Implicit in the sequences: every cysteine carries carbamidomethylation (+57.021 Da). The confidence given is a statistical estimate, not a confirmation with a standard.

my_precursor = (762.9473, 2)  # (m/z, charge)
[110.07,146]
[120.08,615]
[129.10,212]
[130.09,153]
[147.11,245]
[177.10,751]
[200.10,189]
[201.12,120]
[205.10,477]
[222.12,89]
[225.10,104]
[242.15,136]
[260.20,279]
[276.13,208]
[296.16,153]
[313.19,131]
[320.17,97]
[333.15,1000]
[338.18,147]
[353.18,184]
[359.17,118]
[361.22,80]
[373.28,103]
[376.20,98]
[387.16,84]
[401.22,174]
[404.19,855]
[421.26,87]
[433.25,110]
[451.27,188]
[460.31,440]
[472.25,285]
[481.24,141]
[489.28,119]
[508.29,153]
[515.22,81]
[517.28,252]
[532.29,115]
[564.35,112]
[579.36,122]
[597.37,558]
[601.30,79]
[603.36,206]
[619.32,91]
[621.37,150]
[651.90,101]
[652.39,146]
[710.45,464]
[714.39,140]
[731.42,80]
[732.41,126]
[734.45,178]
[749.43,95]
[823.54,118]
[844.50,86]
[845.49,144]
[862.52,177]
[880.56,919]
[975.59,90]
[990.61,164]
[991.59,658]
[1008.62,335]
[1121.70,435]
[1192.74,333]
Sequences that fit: {"GFQALQGIIHSILK": "high"}
Mods: none
Theoretical neutral mass: 1523.8824 Da
Intensity explained: 77%
Assigned peaks: 110.07 [immonium H], 120.08 [immonium F], 129.10 [y1-H2O], 130.09 [y1-NH3], 147.11 [y1], 177.10 [a2], 200.10 [int(QA)], 201.12 [int(SI)], 205.10 [b2], 225.10 [int(HS)], 242.15 [int(LQ)], 260.20 [y2], 276.13 [int(FQ)], 313.19 [int(QAL)], 320.17 [int(IHS-H2O)], 333.15 [b3], 338.18 [int(IHS)], 373.28 [y3], 376.20 [a4], 387.16 [b4-NH3], 404.19 [b4], 421.26 [int(GIIH)], 451.27 [int(IIHS)], 460.31 [y4], 489.28 [a5], 517.28 [b5], 579.36 [y5-H2O], 597.37 [y5], 651.90 [y12-H2O++], 652.39 [y12-NH3++], 710.45 [y6], 823.54 [y7], 880.56 [y8], 990.61 [y9-H2O], 991.59 [y9-NH3], 1008.62 [y9], 1121.70 [y10], 1192.74 [y11]

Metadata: Material from Homo sapiens was analysed. Which fragmentation method? HCD.